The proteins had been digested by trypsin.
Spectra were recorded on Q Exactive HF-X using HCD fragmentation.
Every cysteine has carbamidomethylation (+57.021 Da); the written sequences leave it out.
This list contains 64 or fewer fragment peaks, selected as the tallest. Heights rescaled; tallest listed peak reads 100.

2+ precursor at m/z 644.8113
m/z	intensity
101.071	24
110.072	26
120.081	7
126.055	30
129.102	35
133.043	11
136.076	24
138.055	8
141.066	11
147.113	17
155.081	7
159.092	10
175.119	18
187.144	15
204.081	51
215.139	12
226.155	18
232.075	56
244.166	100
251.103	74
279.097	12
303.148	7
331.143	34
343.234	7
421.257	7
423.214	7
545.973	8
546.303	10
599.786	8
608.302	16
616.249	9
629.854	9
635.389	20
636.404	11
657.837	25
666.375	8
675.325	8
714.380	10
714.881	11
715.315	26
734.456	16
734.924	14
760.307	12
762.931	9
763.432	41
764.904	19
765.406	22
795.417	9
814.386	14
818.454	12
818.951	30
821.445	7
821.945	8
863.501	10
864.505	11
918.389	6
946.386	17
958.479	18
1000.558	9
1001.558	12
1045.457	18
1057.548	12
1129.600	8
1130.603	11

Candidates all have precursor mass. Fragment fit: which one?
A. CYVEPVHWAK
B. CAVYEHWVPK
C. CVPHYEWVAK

Final answer: B, CAVYEHWVPK.

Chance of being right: 0.99
Explained peaks: imm H 110.072 | y1-18 129.102 | a1 133.043 | imm Y 136.076 | y1 147.113 | imm W 159.092 | a2 204.081 | y2-18 226.155 | b2 232.075 | y2 244.166 | a3 303.148 | b3 331.143 | y3 343.234 | internal HWV 423.214 | internal YEHW 616.249 | y5 666.375 | b6 760.307 | y6 795.417 | a7 918.389 | b7 946.386 | y7 958.479 | b8 1045.457 | y8 1057.548